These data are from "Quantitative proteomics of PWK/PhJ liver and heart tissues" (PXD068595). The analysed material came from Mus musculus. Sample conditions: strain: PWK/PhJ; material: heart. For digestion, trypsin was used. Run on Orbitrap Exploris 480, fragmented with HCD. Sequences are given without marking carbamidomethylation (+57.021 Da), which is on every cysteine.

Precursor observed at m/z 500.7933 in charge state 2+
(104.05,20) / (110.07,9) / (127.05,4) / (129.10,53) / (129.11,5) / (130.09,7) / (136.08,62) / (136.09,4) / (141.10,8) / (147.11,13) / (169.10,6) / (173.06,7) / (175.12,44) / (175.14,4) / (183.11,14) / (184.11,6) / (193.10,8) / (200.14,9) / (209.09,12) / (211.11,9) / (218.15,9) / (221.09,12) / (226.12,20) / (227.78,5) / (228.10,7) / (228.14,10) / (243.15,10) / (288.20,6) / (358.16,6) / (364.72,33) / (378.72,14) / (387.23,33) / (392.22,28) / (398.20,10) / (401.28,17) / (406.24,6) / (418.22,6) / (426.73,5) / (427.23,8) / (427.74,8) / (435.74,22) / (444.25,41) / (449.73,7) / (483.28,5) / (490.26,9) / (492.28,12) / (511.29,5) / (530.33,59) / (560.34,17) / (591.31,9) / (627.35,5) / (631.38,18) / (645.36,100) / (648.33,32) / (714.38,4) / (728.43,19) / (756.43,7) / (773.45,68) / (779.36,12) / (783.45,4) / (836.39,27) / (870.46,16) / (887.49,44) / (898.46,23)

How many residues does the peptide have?
The peptide has 8 residues.

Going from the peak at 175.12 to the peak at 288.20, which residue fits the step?
gap=113.08; residue=leucine or isoleucine (L/I); residue mass=113.08

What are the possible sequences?
INKDELIR
How sure: very strong, 99%
Other candidates: -

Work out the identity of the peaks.
175.12 y1; 288.20 y2; 401.28 y3; 530.33 y4; 645.36 y5; 773.45 y6; 387.23 y6^2; 887.49 y7; 444.25 y7^2; 228.14 b2; 627.35 y5-H2O; 378.72 y6-NH3^2; 870.46 y7-NH3; 435.74 y7-NH3^2; 211.11 b2-NH3; 200.14 a2; 492.28 p-NH3^2; 243.15 int(NK); 358.16 int(DEL); 129.11 imm R
Further peaks fit a co-eluting peptide: YGMGTSVER (2+, m/z 500.23): 221.09 b2; 490.26 y4; 591.31 y5; 648.33 y6; 836.39 y8